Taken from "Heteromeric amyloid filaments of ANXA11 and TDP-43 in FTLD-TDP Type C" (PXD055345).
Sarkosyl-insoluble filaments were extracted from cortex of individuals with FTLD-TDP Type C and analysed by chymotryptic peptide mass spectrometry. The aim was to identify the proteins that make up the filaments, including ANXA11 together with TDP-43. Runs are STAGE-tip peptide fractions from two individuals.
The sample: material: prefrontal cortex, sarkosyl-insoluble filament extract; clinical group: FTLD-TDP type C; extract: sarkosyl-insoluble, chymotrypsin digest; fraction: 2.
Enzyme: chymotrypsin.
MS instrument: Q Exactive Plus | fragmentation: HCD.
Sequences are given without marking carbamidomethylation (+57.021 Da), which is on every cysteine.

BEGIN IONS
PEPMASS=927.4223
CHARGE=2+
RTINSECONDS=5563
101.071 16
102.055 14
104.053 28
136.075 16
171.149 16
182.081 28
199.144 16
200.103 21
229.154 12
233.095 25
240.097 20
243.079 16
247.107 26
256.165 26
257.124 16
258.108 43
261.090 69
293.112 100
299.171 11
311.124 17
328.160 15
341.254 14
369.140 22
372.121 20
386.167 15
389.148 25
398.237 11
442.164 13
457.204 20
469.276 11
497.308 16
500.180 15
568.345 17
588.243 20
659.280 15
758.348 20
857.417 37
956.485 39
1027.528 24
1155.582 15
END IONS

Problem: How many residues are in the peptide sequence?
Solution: 17 residues long.

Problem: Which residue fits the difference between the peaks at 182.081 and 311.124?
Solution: Observed difference: 129.043. Matching residue: glutamate (E). Residue mass: 129.043.

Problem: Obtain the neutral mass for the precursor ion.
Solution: 1852.830 Da = 2 × (m/z − 1.00728).

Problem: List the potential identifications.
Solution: VVGLGAACEVAQQEMEY
How sure: 0.99

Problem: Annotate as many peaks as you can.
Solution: 293.11 -> y2-H2O, 261.09 -> int(EM), 258.11 -> int(QE), 956.49 -> b10, 857.42 -> b9, 182.08 -> y1, 104.05 -> imm. M, 256.17 -> b3, 389.15 -> int(CEV), 233.10 -> int(EM-CO), 1027.53 -> b11, 200.10 -> int(AQ), 457.20 -> int(AQQE), 240.10 -> int(QE-H2O), 311.12 -> y2, 568.35 -> b7, 199.14 -> b2, 171.15 -> a2, 101.07 -> imm. Q, 243.08 -> int(EM-H2O), 257.12 -> int(QQ), 136.08 -> imm. Y, 497.31 -> b6, 1155.58 -> b12, 328.16 -> int(AQQ), 386.17 -> int(QQE), 102.06 -> imm. E, 442.16 -> y3, 299.17 -> int(VAQ)

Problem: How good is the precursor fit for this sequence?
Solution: Theory gives m/z 927.4240; the error is then -1.9 ppm.